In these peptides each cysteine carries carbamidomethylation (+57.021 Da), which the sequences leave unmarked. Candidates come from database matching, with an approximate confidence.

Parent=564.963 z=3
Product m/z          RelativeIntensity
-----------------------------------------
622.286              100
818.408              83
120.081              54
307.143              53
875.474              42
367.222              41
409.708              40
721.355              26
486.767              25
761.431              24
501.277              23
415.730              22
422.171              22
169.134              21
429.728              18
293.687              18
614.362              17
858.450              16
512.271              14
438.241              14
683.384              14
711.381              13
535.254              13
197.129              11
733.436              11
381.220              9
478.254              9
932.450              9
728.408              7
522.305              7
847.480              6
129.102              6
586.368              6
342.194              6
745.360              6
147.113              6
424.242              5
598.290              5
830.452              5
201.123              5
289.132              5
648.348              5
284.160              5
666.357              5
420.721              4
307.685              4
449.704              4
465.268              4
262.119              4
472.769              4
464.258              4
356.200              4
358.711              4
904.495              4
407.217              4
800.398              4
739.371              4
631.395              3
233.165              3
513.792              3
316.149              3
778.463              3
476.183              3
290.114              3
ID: RKSELFNPVSLDCK
Confidence: 0.99
Other candidates: nothing close
Theoretical neutral mass: 1691.8665 Da; Intensity explained: 77%; Measured neutral mass: 1691.867 Da; Order not fixed by the main ion series: R1-E4
Peaks accounted for: {"immonium F": 120.081, "y1-H2O": 129.102, "y1": 147.113, "int. PV-CO": 169.134, "int. PV": 197.129, "int. SL": 201.123, "int. FN": 262.119, "int. PVS": 284.160, "y2-H2O": 289.132, "y2-NH3": 290.114, "y2": 307.143, "b5²⁺": 307.685, "int. SLD": 316.149, "b6²⁺": 381.220, "y7²⁺": 409.708, "y3": 422.171, "b7-NH3²⁺": 429.728, "b7²⁺": 438.241, "int. SLDC": 476.183, "b8-NH3²⁺": 478.254, "b8²⁺": 486.767, "b4": 501.277, "int. PVSLD": 512.271, "y4": 535.254, "a5": 586.368, "b5": 614.362, "y5": 622.286, "y6": 721.355, "a6": 733.436, "b6": 761.431, "y7-H2O": 800.398, "y7": 818.408, "a7": 847.480, "b7-NH3": 858.450, "b7": 875.474, "y8": 932.450}

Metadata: Experimental condition: run type: standard. The experiment used HCD for fragmentation. Material: synthetic peptides.